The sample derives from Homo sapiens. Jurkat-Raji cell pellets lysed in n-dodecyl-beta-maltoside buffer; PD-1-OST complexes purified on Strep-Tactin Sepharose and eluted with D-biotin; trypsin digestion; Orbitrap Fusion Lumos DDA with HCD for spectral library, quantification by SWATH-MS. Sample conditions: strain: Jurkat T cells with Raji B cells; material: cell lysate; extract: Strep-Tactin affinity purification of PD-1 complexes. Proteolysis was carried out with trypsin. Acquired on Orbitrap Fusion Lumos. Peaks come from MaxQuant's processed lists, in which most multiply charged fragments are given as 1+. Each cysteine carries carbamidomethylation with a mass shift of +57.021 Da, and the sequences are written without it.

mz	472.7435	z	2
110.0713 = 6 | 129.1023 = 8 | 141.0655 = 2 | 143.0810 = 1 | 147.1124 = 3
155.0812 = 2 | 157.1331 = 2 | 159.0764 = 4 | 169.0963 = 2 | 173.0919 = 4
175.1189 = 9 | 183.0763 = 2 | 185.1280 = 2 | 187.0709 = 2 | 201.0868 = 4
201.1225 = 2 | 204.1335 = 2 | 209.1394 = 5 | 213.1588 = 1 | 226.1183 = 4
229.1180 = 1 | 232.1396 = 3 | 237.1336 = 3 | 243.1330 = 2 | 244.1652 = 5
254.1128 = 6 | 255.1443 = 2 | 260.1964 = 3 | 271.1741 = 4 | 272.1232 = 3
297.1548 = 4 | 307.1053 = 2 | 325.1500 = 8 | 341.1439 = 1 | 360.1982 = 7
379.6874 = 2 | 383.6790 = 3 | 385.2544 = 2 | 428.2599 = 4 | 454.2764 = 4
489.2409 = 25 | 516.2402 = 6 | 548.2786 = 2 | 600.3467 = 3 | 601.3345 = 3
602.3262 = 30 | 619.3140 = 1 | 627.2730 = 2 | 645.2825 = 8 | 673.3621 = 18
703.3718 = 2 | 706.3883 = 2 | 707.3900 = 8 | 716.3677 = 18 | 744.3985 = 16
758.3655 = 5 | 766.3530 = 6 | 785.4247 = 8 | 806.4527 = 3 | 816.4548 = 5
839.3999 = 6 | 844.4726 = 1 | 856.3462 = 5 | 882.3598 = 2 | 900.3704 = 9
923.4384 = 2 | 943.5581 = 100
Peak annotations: y_1 = 175.1189, y_2 = 232.1396, y_3 = 360.1982, y_4 = 489.2409, y_5 = 602.3262, y_6 = 673.3621, y_7 = 744.3985, b_2 = 201.0868, b_3 = 272.1232, b_2-H2O = 183.0763, b_3-H2O = 254.1128, b_4-H2O = 325.1500, a_2 = 173.0919
Best match: EAAALEQGR
How sure: almost certain
Other candidates: n/a
Mods: none; Molecular formula: C38H65N13O15; Calculated monoisotopic mass: 943.4723 Da; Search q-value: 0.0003; Taxon: Homo sapiens; Observed mass: 943.472 Da